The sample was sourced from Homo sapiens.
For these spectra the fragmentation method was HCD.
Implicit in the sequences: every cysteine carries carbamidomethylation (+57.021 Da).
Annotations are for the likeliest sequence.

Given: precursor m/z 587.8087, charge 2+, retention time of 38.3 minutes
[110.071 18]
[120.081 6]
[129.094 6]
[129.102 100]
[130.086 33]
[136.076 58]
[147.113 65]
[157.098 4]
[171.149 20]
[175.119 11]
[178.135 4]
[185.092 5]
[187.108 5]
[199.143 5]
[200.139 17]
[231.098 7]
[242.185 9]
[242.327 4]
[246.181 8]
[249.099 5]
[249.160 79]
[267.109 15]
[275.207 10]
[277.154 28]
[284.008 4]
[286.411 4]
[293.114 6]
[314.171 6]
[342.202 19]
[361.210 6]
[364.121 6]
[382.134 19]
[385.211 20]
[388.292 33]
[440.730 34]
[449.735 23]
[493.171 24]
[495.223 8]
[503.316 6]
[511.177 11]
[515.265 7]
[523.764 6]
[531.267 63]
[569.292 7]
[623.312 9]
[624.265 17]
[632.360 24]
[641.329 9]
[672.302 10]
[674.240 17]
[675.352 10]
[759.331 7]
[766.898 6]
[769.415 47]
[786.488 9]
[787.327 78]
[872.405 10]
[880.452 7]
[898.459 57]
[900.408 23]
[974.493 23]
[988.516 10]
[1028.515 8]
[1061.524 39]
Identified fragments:
  129.102 y1-H2O
  249.160 a2
  787.327 b6
  147.113 y1
  531.267 y8++
  136.076 imm Y
  898.459 y7
  769.415 y6
  1061.524 y8
  440.730 y7-H2O++
  130.086 y1-NH3
  388.292 y3
  277.154 b2
  632.360 y5
  449.735 y7++
  900.408 b7
  385.211 y6++
  382.134 int. HED
  110.071 imm H
  267.109 int. EH
  511.177 int. EHED
  672.302 b5
  275.207 y2
  242.185 int. IK
  495.223 int. HEDI
  1028.515 b8
  880.452 y7-H2O
  759.331 a6
  503.316 y4
  293.114 int. YE
  249.099 int. EH-H2O
Top hit: IYEHEDIKK
Confidence: near certain
Modifications: none; Elemental formula: C53H83N13O17; Monoisotopic mass: 1173.6030 Da; Error: -0.1 ppm; Bond coverage: 8 of 8; Organism: Homo sapiens; Neutral mass: 1173.603 Da; Stretches of unproven order: none